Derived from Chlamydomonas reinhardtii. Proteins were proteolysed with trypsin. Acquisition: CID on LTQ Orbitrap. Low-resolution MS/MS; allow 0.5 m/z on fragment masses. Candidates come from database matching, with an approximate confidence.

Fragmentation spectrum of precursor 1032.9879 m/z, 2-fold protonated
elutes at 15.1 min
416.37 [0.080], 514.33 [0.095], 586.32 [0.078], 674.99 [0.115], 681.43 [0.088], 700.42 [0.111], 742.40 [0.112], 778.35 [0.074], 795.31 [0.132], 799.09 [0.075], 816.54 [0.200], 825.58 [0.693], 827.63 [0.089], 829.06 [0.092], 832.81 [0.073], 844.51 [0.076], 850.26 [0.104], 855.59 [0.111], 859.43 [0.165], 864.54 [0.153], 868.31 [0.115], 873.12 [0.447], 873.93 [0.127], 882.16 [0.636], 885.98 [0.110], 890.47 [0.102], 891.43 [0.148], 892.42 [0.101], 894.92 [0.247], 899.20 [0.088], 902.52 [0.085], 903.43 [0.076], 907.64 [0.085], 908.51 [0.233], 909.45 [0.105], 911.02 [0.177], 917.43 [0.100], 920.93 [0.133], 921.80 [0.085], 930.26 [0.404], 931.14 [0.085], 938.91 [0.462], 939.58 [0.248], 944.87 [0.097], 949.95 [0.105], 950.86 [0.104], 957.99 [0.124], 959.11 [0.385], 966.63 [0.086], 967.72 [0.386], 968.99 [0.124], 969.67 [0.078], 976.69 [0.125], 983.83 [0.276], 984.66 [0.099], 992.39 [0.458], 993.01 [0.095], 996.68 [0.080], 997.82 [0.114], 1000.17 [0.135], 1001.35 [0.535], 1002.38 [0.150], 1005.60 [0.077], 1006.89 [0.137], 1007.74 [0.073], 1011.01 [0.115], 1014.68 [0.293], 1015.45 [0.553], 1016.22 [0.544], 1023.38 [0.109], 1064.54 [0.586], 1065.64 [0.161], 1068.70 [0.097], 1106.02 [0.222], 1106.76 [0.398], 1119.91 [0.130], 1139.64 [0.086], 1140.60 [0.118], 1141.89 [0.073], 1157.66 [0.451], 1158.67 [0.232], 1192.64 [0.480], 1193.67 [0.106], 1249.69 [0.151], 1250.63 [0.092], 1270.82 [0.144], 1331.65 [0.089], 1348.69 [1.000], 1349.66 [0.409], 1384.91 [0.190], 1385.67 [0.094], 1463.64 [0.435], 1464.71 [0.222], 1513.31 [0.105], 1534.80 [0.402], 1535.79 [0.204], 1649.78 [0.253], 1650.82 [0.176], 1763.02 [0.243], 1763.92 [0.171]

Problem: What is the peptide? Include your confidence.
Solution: {"FEM[Oxidation]EQNLRQGVDADINGL": "99%"}

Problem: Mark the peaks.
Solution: b(11) at 1348.69, b(14)^2+ at 825.58, b(15)^2+ at 882.16, b(8) at 1064.54, y(10) at 1001.35, b(9) at 1192.64, b(16)^2+ at 938.91, y(11) at 1157.66, b(12) at 1463.64, b(11) isotope at 1349.66, b(13) at 1534.80, b(17)^2+ at 967.72, b(14) at 1649.78, b(7) at 908.51, y(11) isotope at 1158.67, b(12) isotope at 1464.71, b(13) isotope at 1535.79, y(8) at 816.54, y(13) at 1384.91, b(14) isotope at 1650.82, b(8) isotope at 1065.64, b(10) at 1249.69, y(10) isotope at 1002.38, b(7)-NH3 at 891.43, y(12) at 1270.82, b(6) at 795.31, y(11)-NH3 at 1140.60, b(9) isotope at 1193.67, b(7) isotope at 909.45, b(7)-H2O at 890.47, b(7)-NH3 isotope at 892.42, y(5)-NH3 at 514.33, b(10) isotope at 1250.63, b(11)-NH3 at 1331.65, b(5) at 681.43, y(11)-H2O at 1139.64, y(4) at 416.37, b(6)-NH3 at 778.35

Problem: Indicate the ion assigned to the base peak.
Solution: The ion at m/z 1348.69 is b(11), corresponding to the first 11 residues (FEMEQNLRQGV), charge 1+.